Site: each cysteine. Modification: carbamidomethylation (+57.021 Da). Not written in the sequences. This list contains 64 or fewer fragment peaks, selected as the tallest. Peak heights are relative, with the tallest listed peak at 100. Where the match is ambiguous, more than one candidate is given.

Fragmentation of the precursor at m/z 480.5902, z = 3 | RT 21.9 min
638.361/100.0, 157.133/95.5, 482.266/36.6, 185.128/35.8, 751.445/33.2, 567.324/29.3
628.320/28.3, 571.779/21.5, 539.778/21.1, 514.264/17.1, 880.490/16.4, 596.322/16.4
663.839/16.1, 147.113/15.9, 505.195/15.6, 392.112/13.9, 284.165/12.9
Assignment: LALDM[Oxidation]EIATYRK, probability 0.99
Modifications: oxidation on M5 | Calculated monoisotopic mass: 1438.7490 Da | Error: -0.2 ppm | Explained intensity: 100% | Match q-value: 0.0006 | Observed mass: 1438.749 Da
Peak labels: 147.11 is y(1)+, 567.32 is y(4)+, 284.17 is y(4)++, 638.36 is y(5)+, 751.45 is y(6)+, 880.49 is y(7)+, 514.26 is y(8)++, 571.78 is y(9)++, 628.32 is y(10)++, 663.84 is y(11)++, 185.13 is b(2)+, 482.27 is y(8)-CH4SO++, 539.78 is y(9)-CH4SO++, 596.32 is y(10)-CH4SO++, 157.13 is a(2)+, 392.11 is int DM[Oxidation]E, 505.20 is int LDM[Oxidation]E

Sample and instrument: Sample details: material: biological traces on historical clothing; extract: SDS-PAGE single band, trypsin digest. The protein sample was treated with trypsin for digestion. Instrument of acquisition: Orbitrap Astral.